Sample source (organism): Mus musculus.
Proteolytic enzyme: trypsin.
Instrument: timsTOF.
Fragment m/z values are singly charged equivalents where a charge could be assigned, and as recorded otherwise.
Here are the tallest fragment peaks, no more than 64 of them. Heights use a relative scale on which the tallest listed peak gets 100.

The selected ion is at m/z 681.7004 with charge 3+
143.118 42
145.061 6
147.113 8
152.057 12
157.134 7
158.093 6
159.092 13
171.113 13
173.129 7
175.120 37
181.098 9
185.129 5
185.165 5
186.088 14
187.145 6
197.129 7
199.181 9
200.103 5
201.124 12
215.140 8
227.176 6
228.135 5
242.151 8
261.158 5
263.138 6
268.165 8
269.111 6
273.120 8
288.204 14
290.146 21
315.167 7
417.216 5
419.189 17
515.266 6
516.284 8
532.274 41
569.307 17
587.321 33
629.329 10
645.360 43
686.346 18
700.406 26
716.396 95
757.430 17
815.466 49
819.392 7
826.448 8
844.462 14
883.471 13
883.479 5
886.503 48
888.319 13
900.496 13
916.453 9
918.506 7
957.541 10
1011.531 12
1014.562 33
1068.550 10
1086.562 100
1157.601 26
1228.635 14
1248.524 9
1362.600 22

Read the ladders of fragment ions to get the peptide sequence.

A precursor at m/z 681.7004 with charge 3+ means a neutral mass of 2042.079 Da.

The y-ion series, read from the C-terminus, with a start of 19.018 (water plus a proton):
y1 175.120: +156.102 = R
y2 290.146: +115.026 = D
y3 419.189: +129.043 = E
y4 532.274: +113.085 = L/I
y5 645.360: +113.086 = L/I
y6 716.396: +71.036 = A
y7 815.466: +99.070 = V
y8 886.503: +71.037 = A
y9 957.541: +71.038 = A
y10 1014.562: +57.021 = G
What is left from the last y ion to MH+: 1028.52 = a stretch of undetermined residues

Take a proton (1.007) as the start and read the b series from the N-terminus:
b1 171.113: +170.106 = L/I with the terminal +57.02
b2 268.165: +97.052 = P
b4 516.284: +248.119 = a gap that could be F + T
b5 587.321: +71.037 = A
b6 700.406: +113.085 = L/I
b7 757.430: +57.024 = G
b8 844.462: +87.032 = S
b? 1086.562: +242.100 = a gap that could be N + Q
b? 1157.601: +71.039 = A
b? 1228.635: +71.034 = A

The complement of y 1014.562 lies 185.07 from b 844.462: a gap that could be A + N, or G + Q

These steps get as far as (cam)-LP[248.119 Da]ALGS[185.07 Da]GAAVALLEDR, leaving the gaps open. Any L could be I.

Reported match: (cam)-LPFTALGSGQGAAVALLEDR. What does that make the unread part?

FT weighs 248.116, for the gap of 248.119.
GQ weighs 185.080, for the gap of 185.07.
Its calculated mass is 2042.080 Da, and the precursor gives 2042.079.

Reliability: 0.90
Interpreted peaks: {"y1 +R": 175.120, "y2 +D": 290.146, "y3 +E": 419.189, "y4 +L": 532.274, "y5 +L": 645.360, "y6 +A": 716.396, "y7 +V": 815.466, "y8 +A": 886.503, "y9 +A": 957.541, "y10 +G": 1014.562, "b1 +(cam)-L": 171.113, "b2 +P": 268.165, "b4 +FT": 516.284, "b5 +A": 587.321, "b6 +L": 700.406, "b7 +G": 757.430, "b8 +S": 844.462, "b11 +GQG": 1086.562, "b12 +A": 1157.601, "b13 +A": 1228.635, "y1-NH3": 158.093, "y2-NH3": 273.120, "b5-H2O": 569.307, "b8-H2O": 826.448, "b9-H2O": 883.471, "b10-H2O": 1011.531, "b11-H2O": 1068.550, "a1": 143.118, "int(GS)": 145.061, "int(AL-CO)": 157.134, "int(AL)": 185.129, "int(GQ)": 186.088, "int(LL-CO)": 199.181, "int(GAA)": 200.103, "int(LL)": 227.176, "int(ALG)": 242.151, "int(LGSG)": 315.167, "int(PFTA)": 417.216}